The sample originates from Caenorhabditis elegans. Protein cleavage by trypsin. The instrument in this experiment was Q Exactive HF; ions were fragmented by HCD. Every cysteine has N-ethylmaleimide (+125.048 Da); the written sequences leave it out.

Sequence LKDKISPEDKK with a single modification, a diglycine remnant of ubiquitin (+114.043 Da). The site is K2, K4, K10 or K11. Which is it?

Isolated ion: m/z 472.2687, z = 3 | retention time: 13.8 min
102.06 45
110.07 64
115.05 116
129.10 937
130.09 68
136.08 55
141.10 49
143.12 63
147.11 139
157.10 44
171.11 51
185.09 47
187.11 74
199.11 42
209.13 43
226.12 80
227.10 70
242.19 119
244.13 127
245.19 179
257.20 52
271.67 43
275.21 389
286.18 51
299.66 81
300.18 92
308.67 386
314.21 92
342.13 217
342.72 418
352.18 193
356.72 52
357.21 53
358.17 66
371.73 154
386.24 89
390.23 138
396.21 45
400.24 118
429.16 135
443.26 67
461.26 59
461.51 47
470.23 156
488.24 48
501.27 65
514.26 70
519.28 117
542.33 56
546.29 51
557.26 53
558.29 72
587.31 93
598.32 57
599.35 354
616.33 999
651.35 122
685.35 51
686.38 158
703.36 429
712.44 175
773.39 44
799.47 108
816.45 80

The site is K4: LKDK(gg)ISPEDKK. Localization to K4 is in line with b2 at 242.19, b3 at 357.21 and y9++ at 587.31; localization to K2 is not. The modification must be on K4, not on K10, to fit y2 at 275.21, y5 at 616.33 and y6 at 703.36. It is K4, and not K11, that fits y2 at 275.21, y5 at 616.33 and y6 at 703.36.

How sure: 0.99
Interpreted peaks:
  102.06 imm E
  129.10 y1-H2O
  130.09 y1-NH3
  147.11 y1
  157.10 internal SP-CO
  185.09 internal SP
  187.11 y3-NH3++
  199.11 internal PE-CO
  227.10 internal PE
  242.19 b2
  244.13 internal KD
  257.20 y2-H2O
  275.21 y2
  299.66 y5-H2O++
  300.18 b4++
  308.67 y5++
  342.13 internal PED
  352.18 y6++
  356.72 b5++
  357.21 b3
  358.17 internal DK(gg)
  390.23 y3
  400.24 b6++
  429.16 internal SPED
  443.26 internal K(gg)IS
  470.23 internal PEDK
  501.27 y4-H2O
  519.28 y4
  558.29 internal DK(gg)IS
  587.31 y9++
  598.32 y5-H2O
  599.35 b4
  616.33 y5
  651.35 y10++
  685.35 y6-H2O
  703.36 y6
  712.44 b5
  799.47 b6
  816.45 y7